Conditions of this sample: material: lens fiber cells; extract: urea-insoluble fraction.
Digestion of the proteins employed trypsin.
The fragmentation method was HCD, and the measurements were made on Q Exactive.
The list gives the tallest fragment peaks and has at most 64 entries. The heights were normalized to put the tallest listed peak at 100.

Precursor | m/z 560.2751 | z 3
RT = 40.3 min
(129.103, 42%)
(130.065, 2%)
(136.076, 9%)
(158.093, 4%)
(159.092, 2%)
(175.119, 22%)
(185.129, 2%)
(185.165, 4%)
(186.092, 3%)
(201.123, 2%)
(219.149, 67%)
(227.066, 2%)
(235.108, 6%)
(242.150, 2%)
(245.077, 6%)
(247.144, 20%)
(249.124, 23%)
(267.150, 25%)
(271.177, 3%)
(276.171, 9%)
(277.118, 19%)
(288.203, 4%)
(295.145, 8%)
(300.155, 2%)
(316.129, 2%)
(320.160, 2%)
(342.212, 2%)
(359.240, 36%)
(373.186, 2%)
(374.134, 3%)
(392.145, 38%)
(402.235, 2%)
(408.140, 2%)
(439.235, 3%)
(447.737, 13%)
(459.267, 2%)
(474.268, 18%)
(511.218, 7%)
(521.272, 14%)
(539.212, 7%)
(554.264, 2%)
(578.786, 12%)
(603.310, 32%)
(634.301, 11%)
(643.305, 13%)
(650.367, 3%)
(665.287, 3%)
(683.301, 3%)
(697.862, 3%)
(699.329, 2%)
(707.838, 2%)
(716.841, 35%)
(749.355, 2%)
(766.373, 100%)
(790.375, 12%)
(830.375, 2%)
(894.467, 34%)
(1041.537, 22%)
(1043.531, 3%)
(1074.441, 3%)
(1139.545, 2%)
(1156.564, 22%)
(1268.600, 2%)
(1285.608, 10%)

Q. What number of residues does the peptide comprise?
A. Residue count: 13.

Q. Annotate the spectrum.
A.
y1 175.12
y2 288.20
y3 359.24
y4 474.27
y5 603.31
y6 766.37
y7 894.47
y7^2+ 447.74
y8 1041.54
y8^2+ 521.27
y9 1156.56
y9^2+ 578.79
y10 1285.61
y10^2+ 643.31
y11^2+ 716.84
y12^2+ 790.38
b2 247.14
y1-NH3 158.09
y2-NH3 271.18
y3-NH3 342.21
y9-NH3 1139.55
y10-H2O^2+ 634.30
y11-H2O^2+ 707.84
a2 219.15
int(AL) 185.13
int(EN(deam)-H2O) 227.07
int(EN(deam)) 245.08
int(FE-CO) 249.12
int(FF-CO) 267.15
int(FK) 276.17
int(FE) 277.12
int(FF) 295.15
int(DAL) 300.16
int(FEN(deam)-H2O) 374.13
int(FEN(deam)) 392.15
int(YED) 408.14
int(FKY) 439.24
int(FFEN(deam)) 539.21
int(N(deam)FKY) 554.26
imm Y 136.08

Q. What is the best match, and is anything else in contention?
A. VFFEN(deam)FKYEDALR - high

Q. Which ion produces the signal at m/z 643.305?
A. That peak, m/z 643.305, is y10^2+: the last 10 residues (ENFKYEDALR), charge 2+.

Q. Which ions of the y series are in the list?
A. y1, y2, y3, y4, y5, y6, y7, y8, y9, y10, y11 and y12.

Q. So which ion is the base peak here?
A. Peak at m/z 766.373, assigned y6: the last 6 residues (YEDALR), charge 1+.